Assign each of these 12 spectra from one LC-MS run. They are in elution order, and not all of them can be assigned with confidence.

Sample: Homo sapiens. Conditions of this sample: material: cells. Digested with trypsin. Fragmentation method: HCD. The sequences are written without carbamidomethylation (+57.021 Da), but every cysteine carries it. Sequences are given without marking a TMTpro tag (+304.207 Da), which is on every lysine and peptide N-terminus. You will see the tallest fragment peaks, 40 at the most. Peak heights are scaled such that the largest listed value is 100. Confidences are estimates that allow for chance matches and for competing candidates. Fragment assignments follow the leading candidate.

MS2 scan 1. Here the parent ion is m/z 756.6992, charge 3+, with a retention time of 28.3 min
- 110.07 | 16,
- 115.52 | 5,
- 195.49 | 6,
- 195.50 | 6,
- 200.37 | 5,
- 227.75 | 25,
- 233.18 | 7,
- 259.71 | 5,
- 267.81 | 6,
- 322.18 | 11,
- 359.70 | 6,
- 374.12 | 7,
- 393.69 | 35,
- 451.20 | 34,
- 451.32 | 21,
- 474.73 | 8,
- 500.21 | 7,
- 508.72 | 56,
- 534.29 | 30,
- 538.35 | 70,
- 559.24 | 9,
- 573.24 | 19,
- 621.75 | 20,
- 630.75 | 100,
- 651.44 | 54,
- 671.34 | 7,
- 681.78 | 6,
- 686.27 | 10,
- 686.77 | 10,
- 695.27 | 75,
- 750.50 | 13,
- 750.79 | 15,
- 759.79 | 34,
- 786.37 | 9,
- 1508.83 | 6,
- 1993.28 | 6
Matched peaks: 451.32 -> y1; 538.35 -> y2; 651.44 -> y3; 750.50 -> y4; 534.29 -> b2; 671.34 -> b3; 786.37 -> b4; 393.69 -> b4^2; 451.20 -> b5^2; 508.72 -> b6^2; 573.24 -> b7^2; 630.75 -> b8^2; 695.27 -> b9^2; 759.79 -> b10^2; 621.75 -> b8-18^2; 686.27 -> b9-18^2; 750.79 -> b10-18^2; 374.12 -> int. EDE; 110.07 -> immonium H; 686.77 -> b9-18^2+i
Sequence: NDHDDDEDEEVISK
Estimated probability: 0.99
Other candidates: none
Chemical formula: C81[13C]14H148N20[15N]4O39 | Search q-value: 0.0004 | From protein: General transcription factor 3C polypeptide 1 (GTF3C1, Q12789) | Residues: 342-355

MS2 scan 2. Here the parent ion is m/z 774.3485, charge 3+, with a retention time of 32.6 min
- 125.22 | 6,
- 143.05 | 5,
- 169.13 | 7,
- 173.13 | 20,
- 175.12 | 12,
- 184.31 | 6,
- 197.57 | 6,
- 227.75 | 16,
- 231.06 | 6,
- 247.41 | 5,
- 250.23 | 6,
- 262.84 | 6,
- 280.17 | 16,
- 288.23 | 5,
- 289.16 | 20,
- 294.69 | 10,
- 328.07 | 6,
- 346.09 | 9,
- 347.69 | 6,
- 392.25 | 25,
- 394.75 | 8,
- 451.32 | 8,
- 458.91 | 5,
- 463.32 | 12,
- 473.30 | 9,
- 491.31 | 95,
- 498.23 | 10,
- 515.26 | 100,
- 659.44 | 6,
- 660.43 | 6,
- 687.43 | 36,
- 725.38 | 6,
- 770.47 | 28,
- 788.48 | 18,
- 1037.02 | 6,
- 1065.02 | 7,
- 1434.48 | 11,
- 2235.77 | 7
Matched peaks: 175.12 -> y1; 289.16 -> y2; 515.26 -> y4; 1434.48 -> y12; 392.25 -> b1; 491.31 -> b2; 687.43 -> b4; 788.48 -> b5; 498.23 -> y4-17; 473.30 -> b2-18; 770.47 -> b5-18; 463.32 -> a2; 659.44 -> a4; 231.06 -> int. DD; 346.09 -> int. DDD
Sequence: SVPVTVDDDDDDNDPENR
Estimated probability: 0.90
Other candidates: none
Chemical formula: C87[13C]7H146N24[15N]2O42 | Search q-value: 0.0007 | From protein: Transcriptional regulator ATRX (ATRX, P46100) | Residues: 1253-1270

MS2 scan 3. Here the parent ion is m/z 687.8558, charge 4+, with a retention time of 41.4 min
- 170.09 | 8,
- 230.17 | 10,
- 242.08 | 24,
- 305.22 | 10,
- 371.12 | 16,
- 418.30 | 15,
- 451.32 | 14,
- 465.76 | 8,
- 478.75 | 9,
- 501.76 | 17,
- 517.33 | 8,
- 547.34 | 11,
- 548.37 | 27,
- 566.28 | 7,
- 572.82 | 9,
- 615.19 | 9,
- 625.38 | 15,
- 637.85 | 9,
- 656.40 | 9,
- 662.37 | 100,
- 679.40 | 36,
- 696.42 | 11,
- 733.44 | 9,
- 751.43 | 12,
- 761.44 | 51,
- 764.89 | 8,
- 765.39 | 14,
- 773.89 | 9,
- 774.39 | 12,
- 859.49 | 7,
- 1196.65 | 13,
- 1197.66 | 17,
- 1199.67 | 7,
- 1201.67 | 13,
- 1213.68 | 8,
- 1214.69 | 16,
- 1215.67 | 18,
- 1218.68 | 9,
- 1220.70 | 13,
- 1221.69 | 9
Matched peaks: 451.32 -> y1; 548.37 -> y2; 418.30 -> b1; 572.82 -> b7^2; 773.89 -> b11^2; 764.89 -> b11-18^2; 765.39 -> b11-17^2; 305.22 -> intact tag; 774.39 -> b11^2+i
Sequence: LYQGHLQEESGPPPESM[+15.9949]PK
Estimated probability: 0.80
Other candidates: LSFSSTGSTRSNMSTSSTSSK (prob. 0.05)

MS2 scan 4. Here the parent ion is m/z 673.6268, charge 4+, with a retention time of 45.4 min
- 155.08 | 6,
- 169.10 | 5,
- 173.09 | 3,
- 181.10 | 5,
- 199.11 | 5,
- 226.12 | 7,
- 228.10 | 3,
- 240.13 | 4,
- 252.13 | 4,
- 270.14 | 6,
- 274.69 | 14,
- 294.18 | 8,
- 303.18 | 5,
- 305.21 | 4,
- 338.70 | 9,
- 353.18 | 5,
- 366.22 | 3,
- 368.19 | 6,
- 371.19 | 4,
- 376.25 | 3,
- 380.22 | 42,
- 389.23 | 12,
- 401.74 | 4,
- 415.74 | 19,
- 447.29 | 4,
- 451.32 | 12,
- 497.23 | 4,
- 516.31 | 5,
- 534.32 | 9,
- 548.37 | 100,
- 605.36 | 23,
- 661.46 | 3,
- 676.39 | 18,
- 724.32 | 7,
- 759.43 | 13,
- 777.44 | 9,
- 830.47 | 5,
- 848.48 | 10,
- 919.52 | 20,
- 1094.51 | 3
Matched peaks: 451.32 -> y1; 548.37 -> y2; 274.69 -> y2^2; 661.46 -> y3; 376.25 -> b1; 447.29 -> b2; 534.32 -> b3; 605.36 -> b4; 676.39 -> b5; 777.44 -> b6; 848.48 -> b7; 919.52 -> b8; 516.31 -> b3-18; 759.43 -> b6-18; 830.47 -> b7-18; 155.08 -> int. AT-18; 169.10 -> int. AP; 173.09 -> int. AT; 181.10 -> int. PT-18; 199.11 -> int. PT; 240.13 -> int. AAP; 252.13 -> int. APT-18; 270.14 -> int. APT; 368.19 -> int. PAAQ; 371.19 -> int. PTAT; 497.23 -> int. PAAQE; 305.21 -> intact tag
Sequence: AASAATAAPTATPAAQESGTIPK
Estimated probability: 0.99
Other candidates: none
Chemical formula: C104[13C]14H197N27[15N]4O39 | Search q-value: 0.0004 | From protein: Alkyldihydroxyacetonephosphate synthase, peroxisomal (AGPS, O00116) | Residues: 63-85

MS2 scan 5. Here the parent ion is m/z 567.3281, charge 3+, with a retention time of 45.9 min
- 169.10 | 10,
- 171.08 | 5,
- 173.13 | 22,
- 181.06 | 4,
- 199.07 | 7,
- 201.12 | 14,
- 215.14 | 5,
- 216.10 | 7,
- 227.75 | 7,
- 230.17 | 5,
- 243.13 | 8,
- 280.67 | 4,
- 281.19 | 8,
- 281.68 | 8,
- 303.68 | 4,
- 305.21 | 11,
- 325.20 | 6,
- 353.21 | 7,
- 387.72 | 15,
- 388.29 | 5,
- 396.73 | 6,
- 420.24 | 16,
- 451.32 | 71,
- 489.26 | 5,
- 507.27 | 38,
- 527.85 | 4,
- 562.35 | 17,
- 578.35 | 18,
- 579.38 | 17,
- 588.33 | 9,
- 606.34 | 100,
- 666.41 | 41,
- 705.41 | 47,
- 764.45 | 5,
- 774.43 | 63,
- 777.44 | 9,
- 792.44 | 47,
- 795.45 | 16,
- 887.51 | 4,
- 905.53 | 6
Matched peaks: 451.32 -> y1; 579.38 -> y2; 666.41 -> y3; 795.45 -> y4; 420.24 -> b1; 507.27 -> b2; 606.34 -> b3; 705.41 -> b4; 792.44 -> b5; 905.53 -> b6; 562.35 -> y2-17; 281.68 -> y2-17^2; 325.20 -> y3-17^2; 777.44 -> y4-18; 489.26 -> b2-18; 588.33 -> b3-18; 774.43 -> b5-18; 887.51 -> b6-18; 578.35 -> a3; 764.45 -> a5; 173.13 -> int. SL-28; 201.12 -> int. SL; 215.14 -> int. LE-28; 216.10 -> int. SQ; 243.13 -> int. LE; 305.21 -> intact tag
Sequence: DSVVSLESQK
Estimated probability: 0.99
Other candidates: none
Chemical formula: C61[13C]14H128N14[15N]4O25 | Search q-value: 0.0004 | From protein: Serum response factor-binding protein 1 (SRFBP1, Q8NEF9) | Residues: 211-220

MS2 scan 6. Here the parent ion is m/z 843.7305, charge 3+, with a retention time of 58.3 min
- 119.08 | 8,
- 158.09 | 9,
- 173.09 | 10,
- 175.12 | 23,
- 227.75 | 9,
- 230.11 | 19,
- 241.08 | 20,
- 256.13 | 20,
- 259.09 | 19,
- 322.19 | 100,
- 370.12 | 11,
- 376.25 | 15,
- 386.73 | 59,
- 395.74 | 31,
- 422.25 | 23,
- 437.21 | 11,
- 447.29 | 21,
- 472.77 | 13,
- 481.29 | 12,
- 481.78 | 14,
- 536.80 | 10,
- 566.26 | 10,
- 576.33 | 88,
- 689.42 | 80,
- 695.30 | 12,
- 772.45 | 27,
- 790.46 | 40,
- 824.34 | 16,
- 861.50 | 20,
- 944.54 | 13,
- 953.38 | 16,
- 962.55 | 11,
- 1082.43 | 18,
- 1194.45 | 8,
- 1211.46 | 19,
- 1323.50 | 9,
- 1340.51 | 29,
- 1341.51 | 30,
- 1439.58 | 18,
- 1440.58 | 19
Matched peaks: 175.12 -> y1; 322.19 -> y2; 437.21 -> y3; 566.26 -> y4; 695.30 -> y5; 824.34 -> y6; 953.38 -> y7; 1082.43 -> y8; 1211.46 -> y9; 1340.51 -> y10; 1439.58 -> y11; 376.25 -> b1; 447.29 -> b2; 576.33 -> b3; 689.42 -> b4; 790.46 -> b5; 861.50 -> b6; 962.55 -> b7; 158.09 -> y1-17; 1194.45 -> y9-17; 772.45 -> b5-18; 944.54 -> b7-18; 173.09 -> int. TA; 230.11 -> int. TQ; 241.08 -> int. EE-18; 259.09 -> int. EE; 1341.51 -> y10+i; 1440.58 -> y11+i
Sequence: AAELTATQVEEEEEEEDFR
Estimated probability: 0.99
Other candidates: none
Chemical formula: C100[13C]7H166N24[15N]2O44 | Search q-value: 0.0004 | From protein: WD repeat and HMG-box DNA-binding protein 1 (WDHD1, O75717) | Residues: 820-838

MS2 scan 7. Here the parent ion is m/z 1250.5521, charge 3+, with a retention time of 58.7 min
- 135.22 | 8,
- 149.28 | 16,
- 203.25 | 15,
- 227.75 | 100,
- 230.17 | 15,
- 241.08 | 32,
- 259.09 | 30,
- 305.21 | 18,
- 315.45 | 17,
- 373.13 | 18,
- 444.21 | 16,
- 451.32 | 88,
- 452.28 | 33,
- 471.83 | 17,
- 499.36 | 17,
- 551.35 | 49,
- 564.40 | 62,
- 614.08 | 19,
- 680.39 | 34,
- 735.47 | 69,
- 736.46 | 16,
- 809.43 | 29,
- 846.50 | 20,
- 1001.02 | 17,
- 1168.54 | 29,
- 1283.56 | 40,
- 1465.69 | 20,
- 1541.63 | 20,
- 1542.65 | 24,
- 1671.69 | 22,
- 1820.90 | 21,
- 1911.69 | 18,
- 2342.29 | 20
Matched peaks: 451.32 -> y1; 564.40 -> y2; 735.47 -> y4; 1465.69 -> y10; 452.28 -> b1; 551.35 -> b2; 680.39 -> b3; 809.43 -> b4; 1168.54 -> b7; 1283.56 -> b8; 1541.63 -> b10; 846.50 -> y5-17; 241.08 -> int. EE-18; 259.09 -> int. EE; 373.13 -> int. EEN; 305.21 -> intact tag
Sequence: FVEEEDDDEEEEEENLDDQDEQGNLK
Estimated probability: 0.90
Other candidates: none
Chemical formula: C142[13C]14H235N33[15N]4O69 | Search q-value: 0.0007 | From protein: Transcription elongation factor SPT6 (SUPT6H, Q7KZ85) | Residues: 30-55

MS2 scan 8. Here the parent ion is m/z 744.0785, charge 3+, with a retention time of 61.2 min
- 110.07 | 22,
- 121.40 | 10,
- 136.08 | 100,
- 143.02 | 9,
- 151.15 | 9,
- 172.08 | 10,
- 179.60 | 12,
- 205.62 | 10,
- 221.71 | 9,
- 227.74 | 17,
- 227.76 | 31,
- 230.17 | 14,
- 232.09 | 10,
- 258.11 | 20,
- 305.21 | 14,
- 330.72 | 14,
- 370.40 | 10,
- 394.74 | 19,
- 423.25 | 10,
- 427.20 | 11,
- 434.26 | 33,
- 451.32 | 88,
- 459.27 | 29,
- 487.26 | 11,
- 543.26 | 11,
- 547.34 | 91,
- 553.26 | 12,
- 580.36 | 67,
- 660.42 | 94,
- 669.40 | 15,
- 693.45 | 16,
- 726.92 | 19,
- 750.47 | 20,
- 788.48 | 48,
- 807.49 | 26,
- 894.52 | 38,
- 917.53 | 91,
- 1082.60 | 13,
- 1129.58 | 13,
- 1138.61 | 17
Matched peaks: 451.32 -> y1; 580.36 -> y2; 693.45 -> y3; 750.47 -> y4; 807.49 -> y5; 894.52 -> y6; 434.26 -> b1; 547.34 -> b2; 660.42 -> b3; 788.48 -> b4; 917.53 -> b5; 258.11 -> int. QE; 136.08 -> immonium Y; 305.21 -> intact tag
Sequence: ELIQEYGAQSGGLEK
Estimated probability: 0.99
Other candidates: none
Chemical formula: C86[13C]14H162N20[15N]4O32 | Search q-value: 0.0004 | From protein: Epiplakin (EPPK1, P58107) | Residues: 1812-1826

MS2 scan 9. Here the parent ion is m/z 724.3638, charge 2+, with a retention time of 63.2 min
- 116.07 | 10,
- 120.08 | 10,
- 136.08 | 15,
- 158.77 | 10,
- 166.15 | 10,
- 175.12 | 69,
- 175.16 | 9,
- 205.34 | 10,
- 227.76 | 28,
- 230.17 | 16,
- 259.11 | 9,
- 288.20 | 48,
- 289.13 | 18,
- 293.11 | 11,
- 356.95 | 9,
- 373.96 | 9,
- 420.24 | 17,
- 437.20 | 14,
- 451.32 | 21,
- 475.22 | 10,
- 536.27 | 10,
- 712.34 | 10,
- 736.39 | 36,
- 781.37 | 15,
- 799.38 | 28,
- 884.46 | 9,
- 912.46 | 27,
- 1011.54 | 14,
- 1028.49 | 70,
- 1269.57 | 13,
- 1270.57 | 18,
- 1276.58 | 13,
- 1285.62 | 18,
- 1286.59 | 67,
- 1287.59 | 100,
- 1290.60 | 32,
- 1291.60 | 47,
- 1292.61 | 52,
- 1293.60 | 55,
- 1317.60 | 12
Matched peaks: 175.12 -> y1; 437.20 -> y3; 536.27 -> y4; 736.39 -> y6; 1028.49 -> y8; 420.24 -> b1; 712.34 -> b3; 799.38 -> b4; 912.46 -> b5; 1011.54 -> b6; 289.13 -> y2-17; 781.37 -> b4-18; 136.08 -> immonium Y
Sequence: DYESLVMMR
Estimated probability: 0.99
Other candidates: none
Chemical formula: C56[13C]7H103N13[15N]2O19S2 | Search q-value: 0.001 | From protein: DnaJ homolog subfamily C member 17 (DNAJC17, Q9NVM6) | Residues: 272-280

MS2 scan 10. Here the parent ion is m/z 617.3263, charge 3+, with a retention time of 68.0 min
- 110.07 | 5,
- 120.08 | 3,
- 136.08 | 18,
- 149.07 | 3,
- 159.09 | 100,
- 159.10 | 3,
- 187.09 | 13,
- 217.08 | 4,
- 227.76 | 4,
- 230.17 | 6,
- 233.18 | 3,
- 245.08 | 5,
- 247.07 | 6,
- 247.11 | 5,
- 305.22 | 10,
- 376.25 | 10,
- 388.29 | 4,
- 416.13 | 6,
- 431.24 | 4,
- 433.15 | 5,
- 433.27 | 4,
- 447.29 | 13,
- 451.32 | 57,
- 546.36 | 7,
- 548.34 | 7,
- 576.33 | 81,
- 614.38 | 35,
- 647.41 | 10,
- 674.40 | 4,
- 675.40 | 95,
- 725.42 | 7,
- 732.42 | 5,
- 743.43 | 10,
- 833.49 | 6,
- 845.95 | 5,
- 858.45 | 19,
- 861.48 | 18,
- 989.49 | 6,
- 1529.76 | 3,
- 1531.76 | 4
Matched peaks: 451.32 -> y1; 614.38 -> y2; 743.43 -> y3; 858.45 -> y4; 989.49 -> y5; 376.25 -> b1; 447.29 -> b2; 576.33 -> b3; 675.40 -> b4; 861.48 -> b5; 725.42 -> y3-18; 548.34 -> a3; 647.41 -> a4; 833.49 -> a5; 217.08 -> int. DE-28; 245.08 -> int. DE; 247.07 -> int. MD; 433.15 -> int. WMD; 136.08 -> immonium Y; 159.09 -> immonium W; 305.22 -> intact tag
Sequence: AAEVWMDEYK
Estimated probability: 0.99
Other candidates: none
Chemical formula: C72[13C]14H130N14[15N]4O24S | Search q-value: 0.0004

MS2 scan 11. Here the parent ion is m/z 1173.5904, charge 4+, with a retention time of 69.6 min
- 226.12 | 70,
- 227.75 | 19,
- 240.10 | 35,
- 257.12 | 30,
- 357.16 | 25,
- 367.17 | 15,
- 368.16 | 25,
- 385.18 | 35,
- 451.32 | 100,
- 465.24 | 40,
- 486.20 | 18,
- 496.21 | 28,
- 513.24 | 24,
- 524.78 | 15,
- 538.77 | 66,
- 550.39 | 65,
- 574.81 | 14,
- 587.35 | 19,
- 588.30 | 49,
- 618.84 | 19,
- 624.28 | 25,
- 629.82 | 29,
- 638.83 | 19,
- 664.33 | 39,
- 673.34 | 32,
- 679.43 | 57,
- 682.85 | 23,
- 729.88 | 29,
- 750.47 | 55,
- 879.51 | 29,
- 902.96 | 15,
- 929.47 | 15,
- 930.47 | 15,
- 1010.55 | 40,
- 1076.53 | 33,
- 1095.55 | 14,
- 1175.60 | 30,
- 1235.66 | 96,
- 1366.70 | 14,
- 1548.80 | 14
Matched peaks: 451.32 -> y1; 550.39 -> y2; 679.43 -> y3; 750.47 -> y4; 879.51 -> y5; 1010.55 -> y6; 1235.66 -> y8; 1366.70 -> y9; 929.47 -> b5; 465.24 -> b5^2; 1076.53 -> b6; 538.77 -> b6^2; 1175.60 -> b7; 588.30 -> b7^2; 638.83 -> b8^2; 629.82 -> b8-18^2; 673.34 -> b9-18^2; 729.88 -> b10-18^2; 226.12 -> int. PQ; 257.12 -> int. QQ; 357.16 -> int. QMP; 385.18 -> int. QQQ; 486.20 -> int. PQME; 513.24 -> int. QQQQ; 930.47 -> b5+i
Sequence: TQHEEFVTSLAQQQQQQQQQQQQLQMPQMEAEVK
Estimated probability: 0.90
Other candidates: none
Chemical formula: C186[13C]14H322N54[15N]4O67S2 | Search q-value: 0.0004 | From protein: Calcium homeostasis endoplasmic reticulum protein (CHERP, Q8IWX8) | Residues: 319-352

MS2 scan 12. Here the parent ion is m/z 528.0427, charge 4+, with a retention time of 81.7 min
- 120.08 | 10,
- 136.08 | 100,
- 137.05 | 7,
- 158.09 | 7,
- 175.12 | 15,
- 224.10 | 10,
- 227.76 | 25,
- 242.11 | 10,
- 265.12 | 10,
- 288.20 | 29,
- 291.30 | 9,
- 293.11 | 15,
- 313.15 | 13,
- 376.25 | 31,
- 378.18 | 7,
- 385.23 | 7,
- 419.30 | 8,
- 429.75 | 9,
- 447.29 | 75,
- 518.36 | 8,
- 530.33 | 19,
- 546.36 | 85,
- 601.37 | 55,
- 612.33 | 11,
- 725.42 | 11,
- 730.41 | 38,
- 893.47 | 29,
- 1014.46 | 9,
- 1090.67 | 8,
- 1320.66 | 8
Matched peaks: 175.12 -> y1; 288.20 -> y2; 530.33 -> y4; 601.37 -> y5; 730.41 -> y6; 893.47 -> y7; 376.25 -> b1; 447.29 -> b2; 546.36 -> b3; 158.09 -> y1-17; 419.30 -> a2; 518.36 -> a3; 224.10 -> int. PSG-18; 242.11 -> int. PSG; 265.12 -> int. YE-28; 293.11 -> int. YE; 313.15 -> int. PSGA; 136.08 -> immonium Y
Sequence: AAVPSGASTGIYEALELR
Estimated probability: 0.99
Other candidates: none
Chemical formula: C87[13C]7H154N22[15N]2O30 | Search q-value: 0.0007